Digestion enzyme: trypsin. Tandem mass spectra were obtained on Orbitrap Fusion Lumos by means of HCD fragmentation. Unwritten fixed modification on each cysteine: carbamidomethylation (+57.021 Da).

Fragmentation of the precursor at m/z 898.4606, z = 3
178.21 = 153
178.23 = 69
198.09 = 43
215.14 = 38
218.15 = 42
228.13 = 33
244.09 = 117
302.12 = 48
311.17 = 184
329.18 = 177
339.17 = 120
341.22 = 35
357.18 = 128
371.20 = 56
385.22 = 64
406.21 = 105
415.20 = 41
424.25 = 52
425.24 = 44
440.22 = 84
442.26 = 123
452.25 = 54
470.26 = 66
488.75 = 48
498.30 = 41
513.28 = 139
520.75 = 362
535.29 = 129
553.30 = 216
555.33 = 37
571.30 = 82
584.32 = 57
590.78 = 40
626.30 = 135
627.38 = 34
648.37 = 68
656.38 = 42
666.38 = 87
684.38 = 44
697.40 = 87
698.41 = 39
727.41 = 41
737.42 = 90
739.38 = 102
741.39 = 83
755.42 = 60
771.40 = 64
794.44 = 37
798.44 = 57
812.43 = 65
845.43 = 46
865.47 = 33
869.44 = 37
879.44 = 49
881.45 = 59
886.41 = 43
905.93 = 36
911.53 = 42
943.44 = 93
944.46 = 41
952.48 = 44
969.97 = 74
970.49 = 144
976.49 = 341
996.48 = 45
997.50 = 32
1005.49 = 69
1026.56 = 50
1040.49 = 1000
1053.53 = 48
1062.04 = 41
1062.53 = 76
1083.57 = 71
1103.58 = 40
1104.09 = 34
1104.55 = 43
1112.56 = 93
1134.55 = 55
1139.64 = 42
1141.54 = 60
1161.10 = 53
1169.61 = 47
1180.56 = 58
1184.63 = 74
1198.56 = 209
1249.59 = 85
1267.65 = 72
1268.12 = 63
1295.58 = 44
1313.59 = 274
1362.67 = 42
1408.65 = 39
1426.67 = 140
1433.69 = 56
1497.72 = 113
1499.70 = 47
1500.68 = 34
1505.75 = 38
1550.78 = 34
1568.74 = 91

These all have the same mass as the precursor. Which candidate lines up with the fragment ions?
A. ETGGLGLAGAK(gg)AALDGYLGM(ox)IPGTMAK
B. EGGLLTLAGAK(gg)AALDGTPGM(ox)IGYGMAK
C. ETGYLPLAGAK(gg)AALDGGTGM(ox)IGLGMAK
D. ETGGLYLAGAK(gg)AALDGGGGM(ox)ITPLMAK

B

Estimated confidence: near certain
Labelled peaks:
| m/z | ion |
|---|---|
| 215.14 | int(LT) |
| 218.15 | y2 |
| 228.13 | int(GGL) |
| 244.09 | b3 |
| 302.12 | int(PGM(ox)) |
| 329.18 | a4 |
| 339.17 | b4-18 |
| 341.22 | int(GGLL) |
| 357.18 | b4 |
| 371.20 | int(GAK(gg)) |
| 385.22 | int(AK(gg)A) |
| 406.21 | y4 |
| 415.20 | int(PGM(ox)I) |
| 452.25 | b5-18 |
| 470.26 | b5 |
| 488.75 | y10-64^2 |
| 498.30 | int(K(gg)AAL) |
| 520.75 | y10^2 |
| 553.30 | b6-18 |
| 590.78 | y12-18^2 |
| 626.30 | y6 |
| 666.38 | b7-18 |
| 684.38 | b7 |
| 737.42 | b8-18 |
| 739.38 | y7 |
| 755.42 | b8 |
| 794.44 | b9-18 |
| 865.47 | b10-18 |
| 879.44 | y9-64 |
| 886.41 | y8 |
| 905.93 | y17^2 |
| 943.44 | y9 |
| 969.97 | y19^2 |
| 976.49 | y10-64 |
| 996.48 | y20-18^2 |
| 1005.49 | y20^2 |
| 1040.49 | y10 |
| 1053.53 | y21-17^2 |
| 1062.04 | y21^2 |
| 1062.53 | y21^2 iso1 |
| 1112.56 | y22^2 |
| 1141.54 | y11 |
| 1180.56 | y12-18 |
| 1198.56 | y12 |
| 1249.59 | y13-64 |
| 1295.58 | y13-18 |
| 1313.59 | y13 |
| 1362.67 | y14-64 |
| 1408.65 | y14-18 |
| 1426.67 | y14 |
| 1497.72 | y15 |
| 1568.74 | y16 |